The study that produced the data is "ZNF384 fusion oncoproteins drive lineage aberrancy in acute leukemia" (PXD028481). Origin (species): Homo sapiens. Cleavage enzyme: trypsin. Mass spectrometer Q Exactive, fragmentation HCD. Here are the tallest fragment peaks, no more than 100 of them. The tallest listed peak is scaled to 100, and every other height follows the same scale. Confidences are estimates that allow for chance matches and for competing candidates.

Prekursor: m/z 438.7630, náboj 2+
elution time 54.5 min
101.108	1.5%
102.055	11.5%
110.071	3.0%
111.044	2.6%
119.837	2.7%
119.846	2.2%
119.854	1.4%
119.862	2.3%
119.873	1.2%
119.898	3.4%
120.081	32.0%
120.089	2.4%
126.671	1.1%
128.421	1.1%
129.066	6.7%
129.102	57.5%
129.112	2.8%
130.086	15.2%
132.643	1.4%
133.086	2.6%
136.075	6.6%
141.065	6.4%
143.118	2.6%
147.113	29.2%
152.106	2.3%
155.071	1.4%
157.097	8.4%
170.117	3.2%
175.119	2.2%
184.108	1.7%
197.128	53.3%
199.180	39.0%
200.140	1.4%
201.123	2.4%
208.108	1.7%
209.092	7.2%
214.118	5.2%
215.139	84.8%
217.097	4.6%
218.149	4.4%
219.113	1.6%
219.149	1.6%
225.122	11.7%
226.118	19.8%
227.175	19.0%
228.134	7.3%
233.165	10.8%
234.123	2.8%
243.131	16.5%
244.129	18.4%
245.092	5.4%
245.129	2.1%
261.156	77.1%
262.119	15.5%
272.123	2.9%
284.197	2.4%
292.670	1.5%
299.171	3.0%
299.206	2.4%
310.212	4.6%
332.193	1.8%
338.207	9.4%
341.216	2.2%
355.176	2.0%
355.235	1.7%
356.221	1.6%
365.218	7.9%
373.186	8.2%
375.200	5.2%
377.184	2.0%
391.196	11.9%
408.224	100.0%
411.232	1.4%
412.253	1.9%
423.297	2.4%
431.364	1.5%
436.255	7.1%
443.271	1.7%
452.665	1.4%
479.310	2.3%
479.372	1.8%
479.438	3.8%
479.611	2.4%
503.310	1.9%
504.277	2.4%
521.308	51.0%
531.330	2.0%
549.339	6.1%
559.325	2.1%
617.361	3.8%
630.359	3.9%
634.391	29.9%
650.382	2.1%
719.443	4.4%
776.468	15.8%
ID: ELLIFNK (confidence 98%)
Monoisotopic mass: 875.5117 Da | Precursor mass error: -0.2 ppm | Bond coverage: 5 of 6 | Species: Homo sapiens
Peaks accounted for: 101.108 (imm(K)), 102.055 (a1), 120.081 (imm(F)), 129.102 (y1-H2O), 130.086 (y1-NH3), 147.113 (y1), 199.180 (internal LL-CO), 215.139 (a2), 225.122 (b2-H2O), 227.175 (internal LL), 234.123 (internal FN-CO), 243.131 (b2), 244.129 (y2-NH3), 261.156 (y2), 262.119 (internal FN), 338.207 (b3-H2O), 356.221 (b3), 375.200 (internal IFN), 391.196 (y3-NH3), 408.224 (y3), 504.277 (y4-NH3), 521.308 (y4), 617.361 (y5-NH3), 634.391 (y5)